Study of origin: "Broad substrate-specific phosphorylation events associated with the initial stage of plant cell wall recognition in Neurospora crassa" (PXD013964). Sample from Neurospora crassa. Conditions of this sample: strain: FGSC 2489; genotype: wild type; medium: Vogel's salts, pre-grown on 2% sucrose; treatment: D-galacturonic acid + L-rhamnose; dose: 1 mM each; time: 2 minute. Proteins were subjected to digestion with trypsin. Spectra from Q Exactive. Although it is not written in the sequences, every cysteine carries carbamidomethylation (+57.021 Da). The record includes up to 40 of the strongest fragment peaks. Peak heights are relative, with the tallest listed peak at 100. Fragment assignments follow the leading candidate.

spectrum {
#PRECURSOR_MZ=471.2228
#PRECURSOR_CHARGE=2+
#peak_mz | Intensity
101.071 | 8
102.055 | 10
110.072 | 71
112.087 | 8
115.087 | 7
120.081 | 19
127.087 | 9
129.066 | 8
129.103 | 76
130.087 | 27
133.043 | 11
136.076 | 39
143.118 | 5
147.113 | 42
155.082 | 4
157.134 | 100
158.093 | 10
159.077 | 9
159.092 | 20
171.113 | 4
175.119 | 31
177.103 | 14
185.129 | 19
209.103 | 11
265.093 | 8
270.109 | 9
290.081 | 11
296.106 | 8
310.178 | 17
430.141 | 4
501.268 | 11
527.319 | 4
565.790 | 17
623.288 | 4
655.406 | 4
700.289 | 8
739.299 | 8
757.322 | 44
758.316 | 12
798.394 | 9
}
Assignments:
* 147.113 = y1
* 310.178 = y2
* 757.322 = y6
* 185.129 = b2
* 129.103 = y1-H2O
* 130.087 = y1-NH3
* 157.134 = a2
* 143.118 = internal-LG-CO
* 159.077 = internal-GT
* 171.113 = internal-LG
* 290.081 = internal-EC
* 102.055 = immonium E
* 133.043 = immonium C(cam)
* 136.076 = immonium Y
Sequence: ALGTECYK
Confidence in the match: 99%
Mods: only the fixed ones
Elemental formula: C40H64N10O14S
Calculated monoisotopic mass: 940.4324 Da
Precursor error: -1.5 ppm
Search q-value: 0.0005